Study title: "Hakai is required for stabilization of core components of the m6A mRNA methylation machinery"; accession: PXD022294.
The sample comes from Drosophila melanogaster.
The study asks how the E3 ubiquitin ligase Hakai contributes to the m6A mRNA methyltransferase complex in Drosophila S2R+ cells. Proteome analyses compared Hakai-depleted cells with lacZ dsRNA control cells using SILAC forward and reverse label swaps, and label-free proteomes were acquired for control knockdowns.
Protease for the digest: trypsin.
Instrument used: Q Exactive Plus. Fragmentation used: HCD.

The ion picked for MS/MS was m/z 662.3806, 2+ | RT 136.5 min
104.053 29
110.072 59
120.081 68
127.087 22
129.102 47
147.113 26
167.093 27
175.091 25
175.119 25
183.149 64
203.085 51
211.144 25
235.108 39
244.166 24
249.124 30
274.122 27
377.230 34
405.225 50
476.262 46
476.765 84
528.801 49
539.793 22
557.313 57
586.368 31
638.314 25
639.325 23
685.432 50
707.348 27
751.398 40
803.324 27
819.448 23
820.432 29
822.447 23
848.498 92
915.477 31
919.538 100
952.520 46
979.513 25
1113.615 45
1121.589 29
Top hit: [Delta:H(2)C(2)]-ALGHAYVIQLGR (80%)
Measured neutral mass: 1322.747 Da
Identified fragments:
110.072: imm(H)
175.119: y1+
183.149: a2+
211.144: b2+
235.108: internal AY
377.230: a4+
405.225: b4+
476.262: b5+
528.801: y9++
557.313: y10++
586.368: y5+
639.325: b6+
685.432: y6+
848.498: y7+
919.538: y8+
1113.615: y10+